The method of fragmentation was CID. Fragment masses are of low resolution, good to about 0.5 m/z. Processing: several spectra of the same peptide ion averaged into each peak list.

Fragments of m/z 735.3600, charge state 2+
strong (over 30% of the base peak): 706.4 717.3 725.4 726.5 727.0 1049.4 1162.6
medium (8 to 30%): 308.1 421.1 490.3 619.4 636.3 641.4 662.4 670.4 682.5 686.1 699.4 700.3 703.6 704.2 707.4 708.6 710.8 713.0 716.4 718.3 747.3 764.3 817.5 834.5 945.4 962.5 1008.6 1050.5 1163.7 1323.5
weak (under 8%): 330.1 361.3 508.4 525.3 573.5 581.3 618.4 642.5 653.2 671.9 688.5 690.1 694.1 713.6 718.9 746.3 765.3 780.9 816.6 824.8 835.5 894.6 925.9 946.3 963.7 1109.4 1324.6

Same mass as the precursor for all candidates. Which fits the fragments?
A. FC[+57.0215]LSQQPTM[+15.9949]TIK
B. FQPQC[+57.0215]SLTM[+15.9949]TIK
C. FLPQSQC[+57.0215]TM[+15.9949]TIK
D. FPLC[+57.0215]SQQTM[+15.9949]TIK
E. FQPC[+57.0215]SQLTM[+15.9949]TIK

The answer is A.

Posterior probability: 99%
What each peak is: 308.1 b2, 361.3 y3, 421.1 b3, 490.3 y4-H2O or b4-H2O, 525.3 y9(2+), 618.4 b5-H2O, 636.3 b5, 688.5 y6-H2O, 706.4 y6, 707.4 y6 isotope, 726.5 prec-H2O(2+), 746.3 b6-H2O, 747.3 b6-NH3, 764.3 b6, 765.3 b6 isotope, 817.5 y7-NH3, 834.5 y7, 835.5 y7 isotope, 945.4 b8-NH3, 946.3 b8-NH3 isotope, 962.5 y8, 1049.4 y9, 1050.5 y9 isotope, 1109.4 b9, 1162.6 y10, 1163.7 y10 isotope, 1323.5 b11, 1324.6 b11 isotope